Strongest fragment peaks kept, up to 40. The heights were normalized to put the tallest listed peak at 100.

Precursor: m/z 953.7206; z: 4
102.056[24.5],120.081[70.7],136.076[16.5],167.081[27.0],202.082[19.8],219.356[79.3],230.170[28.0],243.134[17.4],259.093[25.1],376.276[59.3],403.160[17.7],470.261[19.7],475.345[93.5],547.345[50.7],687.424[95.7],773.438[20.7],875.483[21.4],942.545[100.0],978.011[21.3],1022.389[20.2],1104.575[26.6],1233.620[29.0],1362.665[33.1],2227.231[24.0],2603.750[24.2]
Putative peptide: [TMT6plex]-IGFPETTEEELEEIASENSDC[Carbamidomethyl]IFPSAPDVK[TMT6plex] [0.90]
PTMs: a TMT 6/10/11-plex tag on the N-terminus, carbamidomethylation on C21 and a TMT 6/10/11-plex tag on K30
Molecular formula: C161[13C]8H261N35[15N]2O60S
Mass error: +2.5 ppm
Cleavages seen: 9 of 29
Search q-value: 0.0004
Protein's organism: Homo sapiens
Precursor neutral mass: 3810.853 Da
Residues whose order the peaks leave open: I1-F3, P4-E5, T6-E8, L11-F23, P24-A26, P27-D28
Peaks accounted for: [(102.056, "imm(E)"), (120.081, "imm(F)"), (202.082, "internal-NS"), (230.170, "whole tag"), (243.134, "internal-EL"), (259.093, "internal-EE"), (376.276, "y1"), (475.345, "y2"), (547.345, "b3"), (687.424, "y4"), (773.438, "b5"), (942.545, "y7"), (1104.575, "b8"), (1233.620, "b9"), (1362.665, "b10")]

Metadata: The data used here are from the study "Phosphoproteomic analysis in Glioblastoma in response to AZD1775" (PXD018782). Taxonomy: Homo sapiens. The proteins underwent trypsin digestion. Fragmentation was done with HCD.